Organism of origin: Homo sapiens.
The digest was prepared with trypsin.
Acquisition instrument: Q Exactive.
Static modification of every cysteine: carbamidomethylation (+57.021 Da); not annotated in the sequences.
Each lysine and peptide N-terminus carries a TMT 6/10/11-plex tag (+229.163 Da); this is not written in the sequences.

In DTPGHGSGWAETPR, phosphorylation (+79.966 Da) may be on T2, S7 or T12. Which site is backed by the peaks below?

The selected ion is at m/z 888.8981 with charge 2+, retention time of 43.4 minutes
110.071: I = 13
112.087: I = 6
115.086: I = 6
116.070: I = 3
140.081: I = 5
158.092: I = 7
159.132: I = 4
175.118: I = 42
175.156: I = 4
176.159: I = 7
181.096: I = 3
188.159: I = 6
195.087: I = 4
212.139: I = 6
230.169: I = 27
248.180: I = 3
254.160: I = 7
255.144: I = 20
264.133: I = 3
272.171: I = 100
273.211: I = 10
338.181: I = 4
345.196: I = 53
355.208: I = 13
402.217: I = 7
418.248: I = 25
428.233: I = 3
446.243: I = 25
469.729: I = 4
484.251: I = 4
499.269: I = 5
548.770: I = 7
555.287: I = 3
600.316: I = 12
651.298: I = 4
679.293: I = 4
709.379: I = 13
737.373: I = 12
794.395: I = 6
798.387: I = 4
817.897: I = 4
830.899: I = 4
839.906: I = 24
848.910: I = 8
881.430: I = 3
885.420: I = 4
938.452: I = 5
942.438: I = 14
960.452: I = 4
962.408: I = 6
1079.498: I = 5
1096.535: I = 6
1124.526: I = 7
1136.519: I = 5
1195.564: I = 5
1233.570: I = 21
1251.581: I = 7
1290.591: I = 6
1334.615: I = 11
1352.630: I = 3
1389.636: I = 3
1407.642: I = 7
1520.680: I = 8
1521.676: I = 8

The signal assigned to b8 at 938.452, b9 at 1124.526 and b10 at 1195.564 is compatible with T12 and not with S7. Judged by b2 at 446.243, b4 at 600.316 and b5 at 737.373, the fit is to T12 and not to T2. The modification resides on T12; written in full, DTPGHGSGWAET[Phospho]PR.

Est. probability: 0.99
Fragment assignments: 175.118 (y1), 272.171 (y2), 345.196 (b1), 446.243 (b2), 600.316 (b4), 737.373 (b5), 794.395 (b6), 881.430 (b7), 938.452 (b8), 469.729 (b8^2+), 1124.526 (b9), 1195.564 (b10), 158.092 (y1-NH3), 254.160 (y2-H2O), 255.144 (y2-NH3), 355.208 (y3-H3PO4), 484.251 (y4-H3PO4), 555.287 (y5-H3PO4), 798.387 (y7-H3PO4), 885.420 (y8-H3PO4), 942.438 (y9-H3PO4), 1079.498 (y10-H3PO4), 1136.519 (y11-H3PO4), 1233.570 (y12-H3PO4), 1334.615 (y13-H3PO4), 428.233 (b2-H2O), 1407.642 (b12-H3PO4), 418.248 (a2), 709.379 (a5), 1096.535 (a9), 839.906 (precursor-H3PO4^2+), 195.087 (int. GH), 110.071 (Imm-H), 112.087 (Imm-R-NH3), 230.169 (cleaved tag)